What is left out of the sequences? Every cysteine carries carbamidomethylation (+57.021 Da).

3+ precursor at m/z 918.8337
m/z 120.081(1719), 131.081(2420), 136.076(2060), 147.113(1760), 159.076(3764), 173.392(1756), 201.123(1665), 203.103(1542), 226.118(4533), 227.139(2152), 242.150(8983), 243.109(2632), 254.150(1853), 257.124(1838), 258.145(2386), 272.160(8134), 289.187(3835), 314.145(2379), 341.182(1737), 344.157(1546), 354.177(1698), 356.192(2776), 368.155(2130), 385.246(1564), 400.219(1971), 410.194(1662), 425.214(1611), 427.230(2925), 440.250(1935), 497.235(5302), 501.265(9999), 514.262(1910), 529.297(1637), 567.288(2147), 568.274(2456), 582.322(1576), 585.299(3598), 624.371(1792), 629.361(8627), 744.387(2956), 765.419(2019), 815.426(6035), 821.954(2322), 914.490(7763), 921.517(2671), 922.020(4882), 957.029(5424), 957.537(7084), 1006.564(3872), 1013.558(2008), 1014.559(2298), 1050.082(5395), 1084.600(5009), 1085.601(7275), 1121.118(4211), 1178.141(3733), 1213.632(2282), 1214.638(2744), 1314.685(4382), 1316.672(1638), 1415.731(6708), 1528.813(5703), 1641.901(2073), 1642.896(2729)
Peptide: SALQNAASVASLILTTEAVVADKPEQK [99%]
Modified residues: none
Molecular formula: C119H204N32O42
Precursor error: -0.7 ppm
Intensity explained: 84%
Bonds covered: 22 of 26
Stretches of unproven order: S1-A2, S11-L12, P24-Q26
Peaks accounted for:
* 501.265 = y4
* 242.150 = int LQ
* 629.361 = y5
* 272.160 = b3
* 914.490 = y8
* 1085.601 = y21(2+)
* 957.537 = y18(2+) M+1
* 1415.731 = y13
* 815.426 = y7
* 1528.813 = y14
* 957.029 = y18(2+)
* 1050.082 = y20(2+)
* 497.235 = b5-NH3
* 1084.600 = y10
* 922.020 = y17(2+) M+1
* 1314.685 = y12
* 1121.118 = y22(2+)
* 1006.564 = y19(2+)
* 159.076 = b2
* 1178.141 = y23(2+)
* 585.299 = b6
* 744.387 = y6
* 427.230 = int ALQN
* 356.192 = int LQN
* 1214.638 = y11 M+1
* 1642.896 = y15 M+1
* 921.517 = y17(2+)
* 243.109 = int QN
* 568.274 = b6-NH3
* 131.081 = a2
* 258.145 = y2-NH3
* 314.145 = int QNA
* 1014.559 = y9 M+1
* 1213.632 = y11
* 567.288 = b6-H2O
* 1641.901 = y15
* 1013.558 = y9
* 400.219 = b4
* 514.262 = b5
* 254.150 = b3-H2O
* 257.124 = int NAA
* 147.113 = y1
* 341.182 = int DKP
* 201.123 = int SL
* 385.246 = int ASLI
* 344.157 = int NAAS
* 203.103 = int TT

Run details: Sample details: organism: human gut microbiota; material: fecal microbes (stool). The protease here was trypsin. Fragment spectra were generated by HCD and measured on Orbitrap Fusion.